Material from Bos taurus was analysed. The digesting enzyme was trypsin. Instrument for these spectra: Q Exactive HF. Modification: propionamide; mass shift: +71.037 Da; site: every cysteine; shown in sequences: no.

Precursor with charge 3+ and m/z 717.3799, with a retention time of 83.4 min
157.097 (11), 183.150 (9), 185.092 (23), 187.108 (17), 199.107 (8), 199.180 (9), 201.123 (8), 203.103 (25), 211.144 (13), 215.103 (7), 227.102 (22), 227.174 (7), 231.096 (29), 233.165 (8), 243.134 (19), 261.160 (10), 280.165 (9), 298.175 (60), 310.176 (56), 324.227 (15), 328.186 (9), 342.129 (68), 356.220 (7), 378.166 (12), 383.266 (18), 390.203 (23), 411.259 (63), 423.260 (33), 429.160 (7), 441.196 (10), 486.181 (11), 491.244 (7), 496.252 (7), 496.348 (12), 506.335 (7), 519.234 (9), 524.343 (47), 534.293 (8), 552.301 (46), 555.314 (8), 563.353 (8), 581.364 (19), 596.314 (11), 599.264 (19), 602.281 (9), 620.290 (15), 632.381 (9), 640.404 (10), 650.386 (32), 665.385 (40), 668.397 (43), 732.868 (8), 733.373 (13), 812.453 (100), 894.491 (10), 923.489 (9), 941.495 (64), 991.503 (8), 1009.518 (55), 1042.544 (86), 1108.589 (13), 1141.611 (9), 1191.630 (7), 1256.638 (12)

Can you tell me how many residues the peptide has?
Its length is 19 residues.

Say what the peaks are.
a2 (157.097); int PI-CO (183.150); b2 (185.092); int DV-CO (187.108); int PE-CO (199.107); int II-CO (199.180); int VT (201.123); int TE-CO (203.103); int PI (211.144); int DV (215.103); int PE (227.102); int II (227.174); int TE (231.096); int FL-CO (233.165); int LE (243.134); int FL (261.160); b3-H2O (280.165); b3 (298.175); y2 (310.176); int PII (324.227); int PED (342.129); int LEI (356.220); int TEF (378.166); a4 (383.266); int EFL (390.203); b4 (411.259); y3 (423.260); int SPED (429.160); int PEDV (441.196); a5 (496.348); b5-H2O (506.335); b5 (524.343); y4-H2O (534.293); y4 (552.301); b6-H2O (563.353); b6 (581.364); a7 (640.404); b7-H2O (650.386); y5 (665.385); b7 (668.397); y12-H2O(2+) (732.868); y12-H2O(2+) isotope (733.373); y6 (812.453); b9 (894.491); y7-H2O (923.489); y7 (941.495); b10-H2O (991.503); b10 (1009.518); y8 (1042.544); b11 (1108.589); y9 (1141.611); b12-H2O (1191.630); y10 (1256.638)

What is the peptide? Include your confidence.
SPIILGSPEDVTEFLEIYK (firm)

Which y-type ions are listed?
y2, y3, y4, y5, y6, y7, y8, y9 and y10.